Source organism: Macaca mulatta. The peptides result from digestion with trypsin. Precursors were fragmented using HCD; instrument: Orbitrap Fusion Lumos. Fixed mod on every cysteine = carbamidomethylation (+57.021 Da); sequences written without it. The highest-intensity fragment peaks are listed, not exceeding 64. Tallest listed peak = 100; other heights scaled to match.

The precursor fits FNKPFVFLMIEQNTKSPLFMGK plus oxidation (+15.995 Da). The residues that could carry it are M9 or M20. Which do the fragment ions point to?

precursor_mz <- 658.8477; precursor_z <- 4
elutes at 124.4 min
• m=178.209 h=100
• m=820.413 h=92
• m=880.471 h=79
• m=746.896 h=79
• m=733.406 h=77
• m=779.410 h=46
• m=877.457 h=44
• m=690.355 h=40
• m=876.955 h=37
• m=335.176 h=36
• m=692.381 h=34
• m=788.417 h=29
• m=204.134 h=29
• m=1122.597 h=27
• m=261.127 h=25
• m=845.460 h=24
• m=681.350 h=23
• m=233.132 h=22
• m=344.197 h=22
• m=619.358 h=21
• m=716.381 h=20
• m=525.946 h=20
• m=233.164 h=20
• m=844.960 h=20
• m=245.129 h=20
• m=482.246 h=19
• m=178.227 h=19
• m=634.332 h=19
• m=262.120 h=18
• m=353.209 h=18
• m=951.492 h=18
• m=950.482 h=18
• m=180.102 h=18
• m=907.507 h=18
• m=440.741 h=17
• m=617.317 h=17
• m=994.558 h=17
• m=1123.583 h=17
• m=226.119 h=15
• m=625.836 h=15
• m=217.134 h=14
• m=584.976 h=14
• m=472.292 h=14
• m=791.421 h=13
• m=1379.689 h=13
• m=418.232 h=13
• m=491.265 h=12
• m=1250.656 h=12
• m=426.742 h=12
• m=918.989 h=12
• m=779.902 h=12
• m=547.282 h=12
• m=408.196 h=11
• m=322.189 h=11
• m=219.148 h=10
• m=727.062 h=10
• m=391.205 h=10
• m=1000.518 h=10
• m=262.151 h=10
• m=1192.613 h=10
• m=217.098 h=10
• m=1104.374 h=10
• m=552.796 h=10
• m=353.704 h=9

The evidence from y12++ at 690.355, y13++ at 746.896 and y7 at 779.410 fits M9 and not M20. Result: site M9, FNKPFVFLM(+15.99)IEQNTKSPLFMGK.

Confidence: 99%
Ions assigned:
204.134: y2
335.176: y3
482.246: y4
692.381: y6
779.410: y7
907.507: y8
1122.597: y10
1250.656: y11
625.836: y11++
1379.689: y12
690.355: y12++
746.896: y13++
820.413: y14++
547.282: y14+++
876.955: y15++
584.976: y15+++
950.482: y16++
262.120: b2
634.332: b5
733.406: b6
880.471: b7
440.741: b7++
552.796: y10-H2O++
681.350: y12-H2O++
788.417: y14-CH4SO++
844.960: y15-CH4SO++
617.317: b5-NH3
716.381: b6-NH3
217.134: PF-CO internal
233.132: LM(+15.99)-CO internal
245.129: PF internal
261.127: LM(+15.99) internal
344.197: PFV internal
408.196: FLM(+15.99) internal
472.292: KPFV internal
491.265: PFVF internal
845.460: y15-CH4SO++ M+1
877.457: y15++ M+1